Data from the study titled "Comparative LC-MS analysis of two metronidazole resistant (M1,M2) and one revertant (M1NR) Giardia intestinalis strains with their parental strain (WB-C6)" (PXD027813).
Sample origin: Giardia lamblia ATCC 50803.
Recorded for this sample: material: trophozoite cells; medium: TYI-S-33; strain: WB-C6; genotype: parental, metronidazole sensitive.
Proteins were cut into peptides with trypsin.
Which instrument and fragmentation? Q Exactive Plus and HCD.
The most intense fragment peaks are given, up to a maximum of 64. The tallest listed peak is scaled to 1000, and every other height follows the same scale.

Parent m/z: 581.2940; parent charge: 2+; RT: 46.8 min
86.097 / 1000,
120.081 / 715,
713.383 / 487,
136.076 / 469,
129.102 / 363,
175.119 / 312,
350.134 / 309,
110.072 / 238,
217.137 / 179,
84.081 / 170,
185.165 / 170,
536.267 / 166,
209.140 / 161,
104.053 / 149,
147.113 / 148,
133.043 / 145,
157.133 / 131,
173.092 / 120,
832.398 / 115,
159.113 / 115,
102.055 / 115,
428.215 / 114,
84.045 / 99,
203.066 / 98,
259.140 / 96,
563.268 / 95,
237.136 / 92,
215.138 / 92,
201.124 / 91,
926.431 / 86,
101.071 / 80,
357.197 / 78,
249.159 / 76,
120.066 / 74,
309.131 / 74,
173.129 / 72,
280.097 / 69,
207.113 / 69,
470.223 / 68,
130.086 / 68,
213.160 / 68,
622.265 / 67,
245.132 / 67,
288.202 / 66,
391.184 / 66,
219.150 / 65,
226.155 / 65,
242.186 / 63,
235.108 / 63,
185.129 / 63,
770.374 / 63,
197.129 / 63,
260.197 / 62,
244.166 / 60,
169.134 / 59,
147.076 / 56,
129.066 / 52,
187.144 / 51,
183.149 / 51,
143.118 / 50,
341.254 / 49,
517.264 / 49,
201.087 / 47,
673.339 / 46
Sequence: SDFVPVSDAPK - 0.99
Mods: none; Molecular formula: C52H80N12O18; Monoisotopic mass: 1160.5714 Da; Error: +1.8 ppm; Matched intensity: 31%; Cleavages seen: 6 of 10; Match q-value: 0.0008; From protein: La ribonucleoprotein (GL50803_009803, A8BQV2); Location: 244-254; Observed mass: 1160.573 Da; Order taken from the database: S1-D2, P5-V6, S7-A9
Interpreted peaks: 84.081 [imm. K-NH3] | 120.081 [imm. F] | 129.102 [y1-H2O] | 130.086 [y1-NH3] | 147.113 [y1] | 203.066 [b2] | 226.155 [y2-H2O] | 244.166 [y2] | 350.134 [b3] | 357.197 [y7^2+] | 470.223 [int PVSDA] | 517.264 [y5] | 713.383 [y7]